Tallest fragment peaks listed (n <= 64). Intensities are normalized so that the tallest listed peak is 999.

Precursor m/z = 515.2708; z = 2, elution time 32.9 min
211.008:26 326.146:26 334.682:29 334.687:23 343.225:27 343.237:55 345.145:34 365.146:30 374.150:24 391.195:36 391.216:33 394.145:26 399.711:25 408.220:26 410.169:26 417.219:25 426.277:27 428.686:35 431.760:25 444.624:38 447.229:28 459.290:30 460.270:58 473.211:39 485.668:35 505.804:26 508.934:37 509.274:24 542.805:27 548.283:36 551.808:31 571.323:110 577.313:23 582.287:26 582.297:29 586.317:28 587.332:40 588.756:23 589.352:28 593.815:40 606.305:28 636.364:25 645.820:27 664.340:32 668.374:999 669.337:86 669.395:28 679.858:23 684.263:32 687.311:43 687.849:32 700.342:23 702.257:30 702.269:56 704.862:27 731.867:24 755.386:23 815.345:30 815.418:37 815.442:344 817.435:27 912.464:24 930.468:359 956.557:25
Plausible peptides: {"VDFPNNPVK": "confident, 99%"}
Modified residues: none
Chemical formula: C47H72N12O14
Mass error: -2.0 ppm
Cleavages seen: 5 of 8
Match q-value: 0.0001
From protein: Bifunctional NAD(P)H-hydrate repair enzyme (nnrE, A0ABY6HX01)
Protein positions: 2-10
Precursor neutral mass: 1028.527 Da
Stretches of unproven order: P7-K9
Matched peaks:
211.008 26 unknown
326.146 26 internal-PNN
334.682 29 unknown
334.687 23 y6(2+)
343.225 27 unknown
343.237 55 y3
345.145 34 unknown
365.146 30 unknown
374.150 24 unknown
391.195 36 unknown
391.216 33 unknown
394.145 26 unknown
399.711 25 y7-NH3(2+)
408.220 26 y7(2+)
410.169 26 unknown
417.219 25 unknown
426.277 27 unknown
428.686 35 unknown
431.760 25 unknown
444.624 38 unknown
447.229 28 unknown
459.290 30 unknown
460.270 58 unknown
473.211 39 unknown
485.668 35 unknown
505.804 26 unknown
508.934 37 unknown
509.274 24 unknown
542.805 27 unknown
548.283 36 unknown
551.808 31 unknown
571.323 110 y5
577.313 23 unknown
582.287 26 unknown
582.297 29 unknown
586.317 28 unknown
587.332 40 unknown
588.756 23 unknown
589.352 28 unknown
593.815 40 unknown
606.305 28 unknown
636.364 25 unknown
645.820 27 unknown
664.340 32 unknown
668.374 999 y6
669.337 86 unknown
669.395 28 unknown
679.858 23 unknown
684.263 32 unknown
687.311 43 b6
687.849 32 unknown
700.342 23 unknown
702.257 30 unknown
702.269 56 unknown
704.862 27 unknown
731.867 24 unknown
755.386 23 unknown
815.345 30 unknown
815.418 37 unknown
815.442 344 y7
817.435 27 unknown
912.464 24 y8-H2O
930.468 359 y8
956.557 25 unknown

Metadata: Sample from Candidatus Lokiarchaeum ossiferum. Sample conditions: material: formaldehyde-crosslinked cell lysate; treatment: anti-Lokiactin antibody pull-down; extract: immunoprecipitation, on-bead digest. The protein sample was treated with trypsin for digestion. Instrument for these spectra: timsTOF HT.